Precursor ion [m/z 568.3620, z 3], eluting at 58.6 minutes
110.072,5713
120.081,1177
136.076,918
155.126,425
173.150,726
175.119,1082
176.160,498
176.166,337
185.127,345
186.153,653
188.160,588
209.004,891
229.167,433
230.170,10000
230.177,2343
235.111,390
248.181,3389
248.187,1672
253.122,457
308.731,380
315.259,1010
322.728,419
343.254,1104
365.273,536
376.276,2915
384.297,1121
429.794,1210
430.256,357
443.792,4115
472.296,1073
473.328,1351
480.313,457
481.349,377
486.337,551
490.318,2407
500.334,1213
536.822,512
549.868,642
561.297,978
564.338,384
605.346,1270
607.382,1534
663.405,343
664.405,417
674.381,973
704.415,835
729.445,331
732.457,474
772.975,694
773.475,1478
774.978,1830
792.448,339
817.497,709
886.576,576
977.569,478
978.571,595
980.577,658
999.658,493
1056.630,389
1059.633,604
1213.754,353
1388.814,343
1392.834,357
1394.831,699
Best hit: [+229.1629]-GK[+229.1629]LELVDNK[+229.1629]
Match confidence: very strong, 99%
Also possible: none
PTMs: a TMT 6/10/11-plex tag on the N-terminus, a TMT 6/10/11-plex tag on K2 and a TMT 6/10/11-plex tag on K9; Molecular formula: C68[13C]12H138N15[15N]3O21; Calculated mass: 1702.0598 Da; Precursor error: +2.6 ppm; Matched intensity: 40%; Bonds covered: 6 of 8; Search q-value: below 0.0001; From protein: Serine/threonine-protein kinase PRP4 homolog (PRP4K, Q13523); Location: 169-177; Measured neutral mass: 1702.064 Da; Residues the ladder does not order: G1-K2, L3-E4
Peak assignments: 230.170 tag ion, 322.728 b2^2+, 376.276 y1, 443.792 b4^2+, 490.318 y2, 500.334 b5^2+, 549.868 b6^2+, 605.346 y3, 607.382 b7^2+, 664.405 b8^2+, 704.415 y4, 817.497 y5, 886.576 b4, 999.658 b5, 1059.633 y7, 1213.754 b7

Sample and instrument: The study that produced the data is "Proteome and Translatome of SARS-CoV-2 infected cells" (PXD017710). This sample is of Homo sapiens origin. Sample details: run type: fraction series; material: cells; fraction: 6. enzyme=trypsin. Data were collected with HCD fragmentation on Q Exactive HF.